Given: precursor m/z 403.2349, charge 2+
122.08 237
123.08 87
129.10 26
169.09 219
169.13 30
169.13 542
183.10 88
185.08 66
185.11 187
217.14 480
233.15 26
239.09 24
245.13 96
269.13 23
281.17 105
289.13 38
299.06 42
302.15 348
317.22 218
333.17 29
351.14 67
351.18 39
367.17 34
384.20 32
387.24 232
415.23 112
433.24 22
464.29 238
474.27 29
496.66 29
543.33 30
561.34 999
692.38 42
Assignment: IMPFGLK, probability 0.98
Formula: C39H64N8O8S
Monoisotopic mass: 804.4568 Da
Intensity explained: 55%
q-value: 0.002
Observed mass: 804.455 Da
Order not fixed by the main ion series: G5-K7
Fragment matches: 561.34 y5; 217.14 a2; 302.15 int. PFG; 464.29 y4; 317.22 y3; 415.23 int. PFGL; 281.17 y5^2; 245.13 b2; 692.38 y6; 129.10 y1-H2O

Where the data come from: The biological source of the sample is Spironucleus salmonicida. Sample conditions: extract: native anti-HA co-immunoprecipitation eluate. The protease used was trypsin. The peptides were measured on Orbitrap Fusion Lumos.